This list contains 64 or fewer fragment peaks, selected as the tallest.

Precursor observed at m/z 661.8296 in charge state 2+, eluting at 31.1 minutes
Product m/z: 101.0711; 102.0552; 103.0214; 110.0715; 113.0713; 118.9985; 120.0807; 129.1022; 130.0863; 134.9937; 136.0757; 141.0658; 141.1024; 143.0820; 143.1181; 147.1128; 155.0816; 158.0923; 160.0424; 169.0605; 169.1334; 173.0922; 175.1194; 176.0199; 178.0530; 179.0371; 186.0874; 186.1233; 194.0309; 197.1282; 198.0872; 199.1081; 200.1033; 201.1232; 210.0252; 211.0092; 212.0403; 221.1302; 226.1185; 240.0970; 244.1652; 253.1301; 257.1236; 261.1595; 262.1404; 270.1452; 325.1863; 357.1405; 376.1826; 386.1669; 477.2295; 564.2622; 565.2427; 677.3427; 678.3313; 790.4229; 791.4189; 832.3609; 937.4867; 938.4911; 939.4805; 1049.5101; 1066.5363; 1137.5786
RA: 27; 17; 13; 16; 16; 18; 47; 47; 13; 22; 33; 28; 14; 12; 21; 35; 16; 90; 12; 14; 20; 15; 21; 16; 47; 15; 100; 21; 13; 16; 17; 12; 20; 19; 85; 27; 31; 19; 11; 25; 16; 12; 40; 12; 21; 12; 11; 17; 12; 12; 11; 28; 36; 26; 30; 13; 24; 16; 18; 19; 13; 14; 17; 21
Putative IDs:
1. NAAQ[+0.9840]FLLSTNDK (prob. 90%)
Chemical formula: C57H91N15O21
Calculated mass: 1321.6514 Da
Backbone bonds with an ion: 10 of 11
Protein: Serine/threonine-protein phosphatase 2A 55 kDa regulatory subunit B alpha isoform (PPP2R2A, P63151)
Residues: 106-117
Order not shown by the fragments: N1-A2
Peaks accounted for: y1+ at 147.1128, y2+ at 262.1404, y3+ at 376.1826, y4+ at 477.2295, y5+ at 564.2622, y6+ at 677.3427, y7+ at 790.4229, y9+ at 1066.5363, y10+ at 1137.5786, b2+ at 186.0874, b3+ at 257.1236, b4+ at 386.1669, y1-H2O+ at 129.1022, y1-NH3+ at 130.0863, y9-NH3+ at 1049.5101, b2-NH3+ at 169.0605, b3-NH3+ at 240.0970, a2+ at 158.0923, Imm-F at 120.0807

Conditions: The biological material was derived from Homo sapiens. The peptides result from digestion with trypsin. Fragmented using HCD.